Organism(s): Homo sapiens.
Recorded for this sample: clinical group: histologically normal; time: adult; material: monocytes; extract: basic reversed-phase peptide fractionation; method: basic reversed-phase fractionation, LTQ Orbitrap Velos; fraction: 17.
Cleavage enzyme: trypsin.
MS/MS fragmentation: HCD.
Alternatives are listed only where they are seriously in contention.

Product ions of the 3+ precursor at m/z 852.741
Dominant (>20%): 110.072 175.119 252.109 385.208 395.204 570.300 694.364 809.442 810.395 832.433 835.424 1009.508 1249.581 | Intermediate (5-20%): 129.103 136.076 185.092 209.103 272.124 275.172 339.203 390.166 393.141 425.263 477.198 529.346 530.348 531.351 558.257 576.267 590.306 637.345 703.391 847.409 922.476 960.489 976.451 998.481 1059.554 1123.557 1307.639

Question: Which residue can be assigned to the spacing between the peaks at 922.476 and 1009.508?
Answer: It works out to 87.032, which fits serine (S) (residue mass 87.032).

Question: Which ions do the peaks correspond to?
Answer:
immonium H 110.072
y1 175.119
internal PS 185.092
b2 252.109
internal PLQ 339.203
y3 425.263
b5 590.306
y5 637.345
y6 694.364
b6 703.391
b7 832.433
y8 922.476
b8 960.489
y9 1009.508
y10 1123.557
b11 1249.581
y12 1307.639

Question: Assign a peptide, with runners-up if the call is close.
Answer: (carb)-AHPLQLEQSSDPSNSIDGPDHLR
Estimated confidence: 0.99

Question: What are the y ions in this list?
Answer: y1, y3, y5, y6, y8, y9, y10 and y12.